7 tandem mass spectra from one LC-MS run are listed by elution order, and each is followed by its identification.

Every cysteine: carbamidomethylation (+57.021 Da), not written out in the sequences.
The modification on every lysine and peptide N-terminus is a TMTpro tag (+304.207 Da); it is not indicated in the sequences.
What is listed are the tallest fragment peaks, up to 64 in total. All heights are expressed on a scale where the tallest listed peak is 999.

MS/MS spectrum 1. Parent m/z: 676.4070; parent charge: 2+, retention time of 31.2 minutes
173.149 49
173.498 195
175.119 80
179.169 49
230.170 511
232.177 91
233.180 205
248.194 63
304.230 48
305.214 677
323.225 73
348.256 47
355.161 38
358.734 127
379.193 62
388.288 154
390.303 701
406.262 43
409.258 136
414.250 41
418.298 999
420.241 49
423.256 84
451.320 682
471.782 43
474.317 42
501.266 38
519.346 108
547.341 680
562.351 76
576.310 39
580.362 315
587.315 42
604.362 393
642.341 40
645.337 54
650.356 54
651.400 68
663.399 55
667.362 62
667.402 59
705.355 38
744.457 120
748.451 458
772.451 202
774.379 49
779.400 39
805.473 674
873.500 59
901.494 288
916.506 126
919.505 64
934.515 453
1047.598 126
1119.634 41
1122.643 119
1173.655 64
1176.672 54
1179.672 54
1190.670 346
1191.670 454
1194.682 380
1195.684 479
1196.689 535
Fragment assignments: 451.32: y1+ +K | 580.36: y2+ +E | 651.40: y3+ +A | 748.45: y4+ +P | 805.47: y5+ +G | 934.52: y6+ +E | 418.30: b1+ +I | 547.34: b2+ +E | 604.36: b3+ +G | 772.45: b5+ +PA | 901.49: b6+ +E | 562.35: y2-H2O+ | 916.51: y6-H2O+ | 390.30: a1+ | 519.35: a2+ | 744.46: a5+ | 873.50: a6+ | 667.40: parent-H2O++ | 355.16: int EGPA | 305.21: cleaved tag
Candidate sequences:
- IEGPAEK (confident)

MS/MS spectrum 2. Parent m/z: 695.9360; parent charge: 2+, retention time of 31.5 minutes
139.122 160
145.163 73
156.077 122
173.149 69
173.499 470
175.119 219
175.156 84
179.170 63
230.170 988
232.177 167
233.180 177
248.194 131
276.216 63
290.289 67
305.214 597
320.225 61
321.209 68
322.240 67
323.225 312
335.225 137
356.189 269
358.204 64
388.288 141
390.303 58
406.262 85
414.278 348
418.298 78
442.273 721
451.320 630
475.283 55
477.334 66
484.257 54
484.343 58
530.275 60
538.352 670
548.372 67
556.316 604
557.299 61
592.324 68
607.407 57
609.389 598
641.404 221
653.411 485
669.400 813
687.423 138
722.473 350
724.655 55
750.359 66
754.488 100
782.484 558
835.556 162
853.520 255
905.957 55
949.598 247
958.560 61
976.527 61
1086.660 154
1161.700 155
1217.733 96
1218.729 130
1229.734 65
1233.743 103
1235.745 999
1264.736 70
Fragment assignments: 451.32: y1+ +K | 538.35: y2+ +S | 609.39: y3+ +A | 722.47: y4+ +L | 835.56: y5+ +L | 949.60: y6+ +N | 442.27: b1+ +H | 556.32: b2+ +N | 669.40: b3+ +L | 782.48: b4+ +L | 853.52: b5+ +A | 414.28: a1+ | 641.40: a3+ | 754.49: a4+ | 687.42: parent-NH3++ | 305.21: cleaved tag
Candidate sequences:
- HNLLASK (confident)

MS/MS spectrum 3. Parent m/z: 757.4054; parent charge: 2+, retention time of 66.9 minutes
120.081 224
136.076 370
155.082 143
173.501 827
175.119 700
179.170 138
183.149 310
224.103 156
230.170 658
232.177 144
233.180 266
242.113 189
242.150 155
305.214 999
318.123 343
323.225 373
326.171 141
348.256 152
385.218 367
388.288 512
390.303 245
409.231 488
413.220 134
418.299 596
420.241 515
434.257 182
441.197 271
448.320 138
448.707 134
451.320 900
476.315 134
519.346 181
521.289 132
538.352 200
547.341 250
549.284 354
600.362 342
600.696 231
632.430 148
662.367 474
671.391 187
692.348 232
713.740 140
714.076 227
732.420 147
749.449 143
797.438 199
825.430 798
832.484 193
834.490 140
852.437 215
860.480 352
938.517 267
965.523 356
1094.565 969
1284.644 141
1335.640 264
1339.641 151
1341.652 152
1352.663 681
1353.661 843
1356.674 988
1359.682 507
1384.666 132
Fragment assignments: 175.12: y1+ +R | 852.44: y6+ | 965.52: y7+ +L | 1094.57: y8+ +E | 420.24: b1+ +D | 549.28: b2+ +E | 662.37: b3+ +L | 825.43: b4+ +Y | 938.52: b5+ +I | 318.12: y2-NH3+ | 521.29: a2+ | 797.44: a4+ | 136.08: imm(Y) | 305.21: cleaved tag
Candidate sequences:
- DELYIQLCR (confident)

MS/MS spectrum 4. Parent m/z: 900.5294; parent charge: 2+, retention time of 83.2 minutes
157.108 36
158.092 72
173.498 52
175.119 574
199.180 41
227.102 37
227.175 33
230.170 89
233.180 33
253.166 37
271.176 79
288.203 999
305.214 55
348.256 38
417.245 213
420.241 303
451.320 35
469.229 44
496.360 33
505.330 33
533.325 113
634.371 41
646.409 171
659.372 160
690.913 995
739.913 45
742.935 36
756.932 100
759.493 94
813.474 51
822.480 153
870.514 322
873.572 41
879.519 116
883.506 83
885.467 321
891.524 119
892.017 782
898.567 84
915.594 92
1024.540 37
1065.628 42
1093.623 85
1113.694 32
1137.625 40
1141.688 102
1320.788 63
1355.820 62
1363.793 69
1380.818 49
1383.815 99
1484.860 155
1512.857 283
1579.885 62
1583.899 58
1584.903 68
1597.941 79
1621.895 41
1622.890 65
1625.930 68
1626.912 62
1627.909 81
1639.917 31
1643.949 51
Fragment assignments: 175.12: y1+ +R | 288.20: y2+ +L | 417.25: y3+ +E | 659.37: y5+ +LE | 885.47: y7+ +PE | 634.37: y10++ +LLR | 1380.82: y11+ +I | 690.91: y11++ | 420.24: b1+ +D | 533.33: b2+ +I | 646.41: b3+ +L | 759.49: b4+ +L | 915.59: b5+ +R | 1141.69: b7+ +PE | 1383.82: b9+ +LE | 1512.86: b10+ +E | 756.93: b10++ | 1625.93: b11+ +L | 813.47: b11++ | 157.11: y1-H2O+ | 158.09: y1-NH3+ | 271.18: y2-NH3+ | 1024.54: y8-NH3+ | 1137.63: y9-NH3+ | 1363.79: y11-NH3+ | 898.57: b5-NH3+ | 505.33: a2+ | 1113.69: a7+ | 1355.82: a9+ | 1484.86: a10+ | 1597.94: a11+ | 891.52: parent-H2O++ | 892.02: parent-NH3++ | 199.18: int IL-CO | 227.10: int PE | 227.18: int IL | 469.23: int PELE | 496.36: int ILLR | 305.21: cleaved tag
Candidate sequences:
- DILLRPELEELR (confident)

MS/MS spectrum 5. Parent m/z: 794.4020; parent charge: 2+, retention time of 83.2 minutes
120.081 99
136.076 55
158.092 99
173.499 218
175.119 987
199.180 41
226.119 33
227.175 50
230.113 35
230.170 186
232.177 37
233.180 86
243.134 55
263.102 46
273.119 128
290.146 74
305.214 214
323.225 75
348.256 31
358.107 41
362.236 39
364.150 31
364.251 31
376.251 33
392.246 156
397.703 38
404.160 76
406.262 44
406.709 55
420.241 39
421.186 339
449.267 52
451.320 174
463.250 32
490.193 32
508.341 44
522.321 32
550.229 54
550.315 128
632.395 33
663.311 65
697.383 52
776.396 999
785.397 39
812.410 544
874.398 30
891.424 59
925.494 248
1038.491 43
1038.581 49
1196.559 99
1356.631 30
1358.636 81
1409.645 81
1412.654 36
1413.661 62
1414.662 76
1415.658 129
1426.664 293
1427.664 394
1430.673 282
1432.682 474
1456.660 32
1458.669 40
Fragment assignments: 175.12: y1+ +R | 290.15: y2+ +D | 421.19: y3+ +M | 550.23: y4+ +E | 663.31: y5+ +L | 776.40: y6+ +L | 891.42: y7+ +D | 1038.49: y8+ +F | 1196.56: y10+ +GT | 392.25: b1+ +S | 449.27: b2+ +G | 550.32: b3+ +T | 697.38: b4+ +F | 812.41: b5+ +D | 925.49: b6+ +L | 1038.58: b7+ +L | 158.09: y1-NH3+ | 273.12: y2-NH3+ | 404.16: y3-NH3+ | 874.40: y7-NH3+ | 364.25: a1+ | 522.32: a3+ | 785.40: parent-H2O++ | 199.18: int LL-CO | 227.18: int LL | 243.13: int LE | 263.10: int FD | 364.15: int TFD | 120.08: imm(F) | 305.21: cleaved tag
Candidate sequences:
- SGTFDLLEMDR (confident)

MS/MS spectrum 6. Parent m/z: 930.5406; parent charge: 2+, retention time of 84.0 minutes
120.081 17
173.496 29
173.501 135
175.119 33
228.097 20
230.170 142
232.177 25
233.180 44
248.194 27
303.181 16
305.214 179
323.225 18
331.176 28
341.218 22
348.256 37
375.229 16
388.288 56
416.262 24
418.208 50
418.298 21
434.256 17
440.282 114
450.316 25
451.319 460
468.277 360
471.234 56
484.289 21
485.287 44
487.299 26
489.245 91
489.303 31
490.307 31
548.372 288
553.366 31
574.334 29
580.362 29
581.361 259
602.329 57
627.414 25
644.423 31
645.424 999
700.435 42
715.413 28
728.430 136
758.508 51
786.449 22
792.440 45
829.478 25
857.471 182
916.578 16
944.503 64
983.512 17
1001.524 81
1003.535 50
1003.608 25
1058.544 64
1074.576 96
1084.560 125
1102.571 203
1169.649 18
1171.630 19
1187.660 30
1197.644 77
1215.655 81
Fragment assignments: 451.32: y1+ +K | 548.37: y2+ +P | 645.42: y3+ +P | 758.51: y4+ +L | 916.58: y6+ +GT | 1003.61: y7+ +S | 468.28: b1+ +Y | 581.36: b2+ +L | 728.43: b3+ +F | 857.47: b4+ +E | 944.50: b5+ +S | 1001.52: b6+ +G | 1102.57: b7+ +T | 1215.66: b8+ +L | 627.41: y3-H2O+ | 983.51: b6-H2O+ | 1084.56: b7-H2O+ | 1197.64: b8-H2O+ | 440.28: a1+ | 553.37: a2+ | 700.44: a3+ | 829.48: a4+ | 1074.58: a7+ | 1187.66: a8+ | 120.08: imm(F) | 305.21: cleaved tag
Candidate sequences:
- YLFESGTLPPK (confident)

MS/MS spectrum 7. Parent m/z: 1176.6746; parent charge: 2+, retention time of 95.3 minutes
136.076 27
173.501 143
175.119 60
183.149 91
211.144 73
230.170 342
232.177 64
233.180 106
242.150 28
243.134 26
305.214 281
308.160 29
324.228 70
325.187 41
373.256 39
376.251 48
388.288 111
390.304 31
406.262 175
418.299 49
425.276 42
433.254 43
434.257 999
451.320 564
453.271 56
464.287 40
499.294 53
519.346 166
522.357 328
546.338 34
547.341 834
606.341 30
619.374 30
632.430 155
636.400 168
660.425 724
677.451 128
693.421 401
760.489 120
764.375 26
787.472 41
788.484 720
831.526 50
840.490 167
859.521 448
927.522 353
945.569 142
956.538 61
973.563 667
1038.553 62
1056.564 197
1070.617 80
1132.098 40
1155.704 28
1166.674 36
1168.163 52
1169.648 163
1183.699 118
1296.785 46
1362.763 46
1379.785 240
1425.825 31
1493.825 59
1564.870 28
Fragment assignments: 451.32: y1+ +K | 522.36: y2+ +A | 636.40: y3+ +N | 693.42: y4+ +G | 840.49: y5+ +F | 927.52: y6+ +S | 1056.56: y7+ +E | 1169.65: y8+ +L | 1379.79: y10+ +PI | 973.56: b6+ | 1070.62: b7+ +P | 1183.70: b8+ +I | 1296.79: b9+ +L | 1425.83: b10+ +E | 619.37: y3-NH3+ | 1038.55: y7-H2O+ | 1362.76: y10-NH3+ | 956.54: b6-NH3+ | 1166.67: b8-NH3+ | 945.57: a6+ | 1155.70: a8+ | 1168.16: parent-NH3++ | 324.23: int PIL | 453.27: int PILE | 305.21: cleaved tag
Candidate sequences:
- QLLQADPILESFGNAK (confident)

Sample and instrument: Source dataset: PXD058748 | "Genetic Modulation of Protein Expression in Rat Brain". The sample under study is from Rattus norvegicus. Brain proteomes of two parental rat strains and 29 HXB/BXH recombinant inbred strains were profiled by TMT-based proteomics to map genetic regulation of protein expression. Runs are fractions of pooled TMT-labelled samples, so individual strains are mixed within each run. The sample: material: whole brain. Digestion enzyme: trypsin. Tandem mass spectra were obtained on Orbitrap Fusion by means of HCD fragmentation.